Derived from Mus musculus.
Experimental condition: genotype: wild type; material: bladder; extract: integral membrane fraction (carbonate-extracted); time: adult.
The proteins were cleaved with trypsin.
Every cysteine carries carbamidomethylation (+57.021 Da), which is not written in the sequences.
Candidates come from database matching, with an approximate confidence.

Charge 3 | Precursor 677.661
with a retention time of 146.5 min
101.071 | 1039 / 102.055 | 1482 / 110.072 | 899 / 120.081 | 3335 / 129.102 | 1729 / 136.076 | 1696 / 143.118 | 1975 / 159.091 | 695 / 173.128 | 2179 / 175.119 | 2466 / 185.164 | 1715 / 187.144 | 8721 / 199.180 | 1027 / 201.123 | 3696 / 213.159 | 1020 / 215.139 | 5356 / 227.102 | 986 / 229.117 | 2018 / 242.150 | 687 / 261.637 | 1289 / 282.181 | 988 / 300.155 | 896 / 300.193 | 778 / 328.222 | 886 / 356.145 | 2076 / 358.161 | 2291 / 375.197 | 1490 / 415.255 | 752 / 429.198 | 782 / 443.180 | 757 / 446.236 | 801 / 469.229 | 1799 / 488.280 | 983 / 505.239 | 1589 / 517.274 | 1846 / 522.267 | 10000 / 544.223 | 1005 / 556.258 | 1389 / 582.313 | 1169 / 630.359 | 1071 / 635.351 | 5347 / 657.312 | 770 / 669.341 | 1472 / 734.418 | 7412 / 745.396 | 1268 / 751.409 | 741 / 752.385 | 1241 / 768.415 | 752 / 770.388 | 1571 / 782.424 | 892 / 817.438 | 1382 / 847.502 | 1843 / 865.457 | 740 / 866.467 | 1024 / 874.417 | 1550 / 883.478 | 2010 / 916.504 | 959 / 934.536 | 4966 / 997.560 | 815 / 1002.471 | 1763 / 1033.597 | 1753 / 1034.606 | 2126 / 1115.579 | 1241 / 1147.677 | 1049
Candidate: [+27.9949]-SLEADLMQLQEDLAAAER
ID confidence: 65%
Other candidates: S[+27.9949]LEADLMQLQEDLAAAER (20%); another sequence or form (15%)
Observed mass: 2029.961 Da
Marked peaks under the best match: imm Q = 101.071 | imm E = 102.055 | y1+ = 175.119 | a2+ = 201.123 | b2+ = 229.117 | b3+ = 358.161 | y3+ = 375.197 | b4+ = 429.198 | y4+ = 446.236 | y5+ = 517.274 | b5+ = 544.223 | y6+ = 630.359 | b6+ = 657.312 | y7+ = 745.396 | y8+ = 874.417 | y9+ = 1002.471 | y10+ = 1115.579